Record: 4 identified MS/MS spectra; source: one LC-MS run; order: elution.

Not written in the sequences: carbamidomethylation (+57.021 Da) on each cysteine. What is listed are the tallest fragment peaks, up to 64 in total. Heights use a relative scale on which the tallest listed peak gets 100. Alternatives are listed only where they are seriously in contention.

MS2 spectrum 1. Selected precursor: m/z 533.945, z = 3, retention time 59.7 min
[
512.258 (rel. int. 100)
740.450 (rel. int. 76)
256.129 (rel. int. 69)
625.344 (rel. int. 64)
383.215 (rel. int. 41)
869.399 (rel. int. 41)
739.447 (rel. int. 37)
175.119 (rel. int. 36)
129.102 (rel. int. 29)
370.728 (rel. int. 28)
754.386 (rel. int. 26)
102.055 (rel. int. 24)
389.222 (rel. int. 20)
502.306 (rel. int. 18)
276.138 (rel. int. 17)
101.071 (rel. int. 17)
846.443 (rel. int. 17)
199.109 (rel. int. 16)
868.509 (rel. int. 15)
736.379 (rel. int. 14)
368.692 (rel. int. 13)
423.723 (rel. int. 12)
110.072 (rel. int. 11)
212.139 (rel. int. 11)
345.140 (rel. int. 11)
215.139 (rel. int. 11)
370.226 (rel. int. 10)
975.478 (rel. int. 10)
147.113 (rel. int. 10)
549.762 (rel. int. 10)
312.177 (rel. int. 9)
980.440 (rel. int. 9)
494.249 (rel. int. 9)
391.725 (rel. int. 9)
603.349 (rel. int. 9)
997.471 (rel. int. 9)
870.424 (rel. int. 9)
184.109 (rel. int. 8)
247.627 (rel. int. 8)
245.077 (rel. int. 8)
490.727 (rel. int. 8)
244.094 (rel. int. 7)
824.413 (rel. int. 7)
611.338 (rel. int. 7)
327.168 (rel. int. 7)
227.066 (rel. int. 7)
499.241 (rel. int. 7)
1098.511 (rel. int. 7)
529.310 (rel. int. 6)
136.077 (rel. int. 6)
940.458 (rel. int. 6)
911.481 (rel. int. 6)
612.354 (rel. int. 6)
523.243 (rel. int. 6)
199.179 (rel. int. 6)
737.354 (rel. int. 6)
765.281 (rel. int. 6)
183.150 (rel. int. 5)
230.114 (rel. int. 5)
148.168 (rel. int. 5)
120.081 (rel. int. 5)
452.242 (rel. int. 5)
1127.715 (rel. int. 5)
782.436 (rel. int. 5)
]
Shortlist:
#1 M[+15.9949]KILTQDEIEAHR, confident, 99%
Backbone bonds with an ion: 11 of 12 | Measured neutral mass: 1598.813 Da | Stretches of unproven order: M1-K2
Ions assigned:
mz,ion
512.258,y4
625.344,y5
383.215,y3
869.399,y7
175.119,y1
754.386,y6
102.055,imm E
389.222,b3
502.306,b4
276.138,b2
101.071,imm Q
846.443,b7
736.379,y6-H2O
368.692,y6-H2O++
423.723,b7++
110.072,imm H
212.139,b2-CH4SO
345.140,int TQD
215.139,int LT
975.478,b8
549.762,y9++
312.177,y2
980.440,y8-NH3
494.249,y4-H2O
603.349,b5
997.471,y8
247.627,y4-H2O++
245.077,int DE
490.727,y8-NH3++
244.094,int QD
227.066,int DE-H2O
499.241,y8++
1098.511,y9
911.481,b8-CH4SO
737.354,y6-NH3
230.114,int TQ
782.436,b7-CH4SO

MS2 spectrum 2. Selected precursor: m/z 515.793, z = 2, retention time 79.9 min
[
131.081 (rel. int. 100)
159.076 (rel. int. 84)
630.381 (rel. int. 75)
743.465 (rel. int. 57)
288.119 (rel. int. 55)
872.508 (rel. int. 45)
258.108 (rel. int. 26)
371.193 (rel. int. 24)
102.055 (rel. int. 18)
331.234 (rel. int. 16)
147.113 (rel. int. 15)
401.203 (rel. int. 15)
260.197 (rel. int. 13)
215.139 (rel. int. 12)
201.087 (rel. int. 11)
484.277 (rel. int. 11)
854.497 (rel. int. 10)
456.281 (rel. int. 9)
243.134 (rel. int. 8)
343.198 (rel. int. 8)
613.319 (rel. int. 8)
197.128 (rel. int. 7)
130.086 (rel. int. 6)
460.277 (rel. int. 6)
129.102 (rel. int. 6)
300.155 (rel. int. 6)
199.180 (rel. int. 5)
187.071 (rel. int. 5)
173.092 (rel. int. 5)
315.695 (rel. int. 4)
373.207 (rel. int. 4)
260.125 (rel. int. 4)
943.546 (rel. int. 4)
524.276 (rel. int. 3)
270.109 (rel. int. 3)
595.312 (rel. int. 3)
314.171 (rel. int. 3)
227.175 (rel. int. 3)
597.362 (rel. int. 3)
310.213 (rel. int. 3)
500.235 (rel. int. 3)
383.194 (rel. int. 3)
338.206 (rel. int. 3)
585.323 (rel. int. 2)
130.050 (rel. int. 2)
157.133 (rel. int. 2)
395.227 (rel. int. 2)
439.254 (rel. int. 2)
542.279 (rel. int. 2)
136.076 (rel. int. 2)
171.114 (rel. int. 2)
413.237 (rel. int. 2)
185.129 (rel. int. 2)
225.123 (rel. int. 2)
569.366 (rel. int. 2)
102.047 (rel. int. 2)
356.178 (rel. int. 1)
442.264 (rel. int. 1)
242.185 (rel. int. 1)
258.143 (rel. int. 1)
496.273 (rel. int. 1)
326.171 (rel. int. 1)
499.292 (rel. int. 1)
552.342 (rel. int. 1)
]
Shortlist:
#1 SAELIGEAIK, confident, 99%
Backbone bonds with an ion: 8 of 9 | Measured neutral mass: 1029.571 Da | Stretches of unproven order: I5-G6
Ions assigned:
mz,ion
131.081,a2
159.076,b2
630.381,y6
743.465,y7
288.119,b3
872.508,y8
258.108,int GEA
371.193,int IGEA
102.055,imm E
331.234,y3
147.113,y1
401.203,b4
260.197,y2
215.139,int EL-CO
201.087,int AE
854.497,y8-H2O
243.134,int EL
130.086,y1-NH3
460.277,y4
129.102,y1-H2O
300.155,int IGE
199.180,int LI-CO
187.071,int GE
173.092,int AE-CO
315.695,y6++
373.207,a4
260.125,a3
943.546,y9
270.109,b3-H2O
314.171,int AEL
227.175,int LI
383.194,b4-H2O
157.133,int AI-CO
171.114,int IG
413.237,int ELIG
185.129,int AI
225.123,int EL-H2O
442.264,y4-H2O
242.185,y2-H2O
496.273,b5-H2O
499.292,y5-H2O

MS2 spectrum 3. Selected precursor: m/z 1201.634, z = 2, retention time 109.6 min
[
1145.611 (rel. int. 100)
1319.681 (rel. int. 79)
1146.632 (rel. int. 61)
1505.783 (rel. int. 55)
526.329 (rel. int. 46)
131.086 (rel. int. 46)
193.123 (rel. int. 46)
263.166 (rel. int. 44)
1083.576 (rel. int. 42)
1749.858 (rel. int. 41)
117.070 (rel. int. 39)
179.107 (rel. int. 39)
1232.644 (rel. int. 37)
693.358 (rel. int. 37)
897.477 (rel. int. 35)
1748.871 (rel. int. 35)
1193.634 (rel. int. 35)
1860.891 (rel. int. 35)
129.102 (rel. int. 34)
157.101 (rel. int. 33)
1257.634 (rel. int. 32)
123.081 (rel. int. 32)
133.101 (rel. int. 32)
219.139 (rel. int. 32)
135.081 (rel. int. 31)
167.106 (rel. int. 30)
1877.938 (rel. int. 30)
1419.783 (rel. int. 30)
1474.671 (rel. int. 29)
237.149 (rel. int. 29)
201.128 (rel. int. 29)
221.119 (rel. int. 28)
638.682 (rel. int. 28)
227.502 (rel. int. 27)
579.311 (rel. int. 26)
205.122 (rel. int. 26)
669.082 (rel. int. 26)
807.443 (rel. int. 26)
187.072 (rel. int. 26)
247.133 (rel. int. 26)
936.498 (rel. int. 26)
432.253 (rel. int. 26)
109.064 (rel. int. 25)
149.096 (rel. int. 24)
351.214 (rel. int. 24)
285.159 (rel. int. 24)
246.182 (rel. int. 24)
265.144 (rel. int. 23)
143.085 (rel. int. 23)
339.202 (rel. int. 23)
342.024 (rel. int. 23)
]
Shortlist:
#1 LKNAVQNESVSSPIELNFDAVK, probable, 90%
Backbone bonds with an ion: 10 of 21 | Measured neutral mass: 2401.253 Da | Stretches of unproven order: L1-V5, N7-E8, S9-V10, P13-L16, D19-A20, V21-K22
Ions assigned:
mz,ion
1145.611,y10
1319.681,y12
1505.783,y14
526.329,b5
1083.576,b10
1232.644,y11
693.358,y6
897.477,b8
1748.871,y16
129.102,y1-H2O
1257.634,b12
579.311,y5
432.253,y4
246.182,y2
339.202,b3-NH3

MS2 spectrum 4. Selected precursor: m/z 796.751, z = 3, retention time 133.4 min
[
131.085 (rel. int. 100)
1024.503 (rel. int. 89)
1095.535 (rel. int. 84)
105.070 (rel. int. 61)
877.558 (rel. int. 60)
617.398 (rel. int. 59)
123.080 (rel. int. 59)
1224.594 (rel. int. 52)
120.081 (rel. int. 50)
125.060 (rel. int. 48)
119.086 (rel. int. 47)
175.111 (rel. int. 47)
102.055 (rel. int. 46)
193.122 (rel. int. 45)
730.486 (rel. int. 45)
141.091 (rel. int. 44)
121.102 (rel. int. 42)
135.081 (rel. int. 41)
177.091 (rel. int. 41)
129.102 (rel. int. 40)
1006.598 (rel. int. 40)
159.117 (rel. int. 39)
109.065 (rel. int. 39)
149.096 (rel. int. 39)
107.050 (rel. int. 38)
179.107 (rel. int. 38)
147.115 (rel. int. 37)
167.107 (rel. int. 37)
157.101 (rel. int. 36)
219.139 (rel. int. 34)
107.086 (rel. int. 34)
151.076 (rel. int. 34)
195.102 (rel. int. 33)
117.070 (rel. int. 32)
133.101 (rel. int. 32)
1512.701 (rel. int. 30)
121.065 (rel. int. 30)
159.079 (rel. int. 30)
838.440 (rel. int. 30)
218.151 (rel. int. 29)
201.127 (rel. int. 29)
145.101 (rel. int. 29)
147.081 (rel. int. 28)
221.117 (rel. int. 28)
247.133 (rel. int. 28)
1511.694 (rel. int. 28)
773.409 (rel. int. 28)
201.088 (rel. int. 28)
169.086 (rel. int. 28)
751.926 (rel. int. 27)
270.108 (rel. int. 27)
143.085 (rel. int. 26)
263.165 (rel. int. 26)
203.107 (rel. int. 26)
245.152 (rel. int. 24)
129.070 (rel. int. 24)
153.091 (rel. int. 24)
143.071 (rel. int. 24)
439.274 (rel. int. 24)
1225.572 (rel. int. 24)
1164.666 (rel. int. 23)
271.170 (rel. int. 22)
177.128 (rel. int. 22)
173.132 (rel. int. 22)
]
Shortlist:
#1 [-17.0265]-QASVIRAEGEAESAEFISKALAK, confident, 99%
Backbone bonds with an ion: 11 of 22 | Measured neutral mass: 2387.231 Da | Stretches of unproven order: Q1-S3, V4-E8, G9-E10, S13-A14, S18-L21
Ions assigned:
mz,ion
1024.503,b10
1095.535,b11
877.558,y8
617.398,y6
1224.594,b12
120.081,imm F
102.055,imm E
193.122,y4-NH3++
730.486,y7
129.102,y1-H2O
1006.598,y9
147.115,y1
1512.701,b15 isotope
838.440,b8
218.151,y2
201.127,y2-NH3
1511.694,b15
270.108,b3
439.274,y8++
1164.666,y11

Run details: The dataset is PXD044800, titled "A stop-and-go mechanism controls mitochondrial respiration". Derived from Saccharomyces cerevisiae. Recorded for this sample: material: mitochondria. Protease: trypsin. Run on Orbitrap Exploris 480.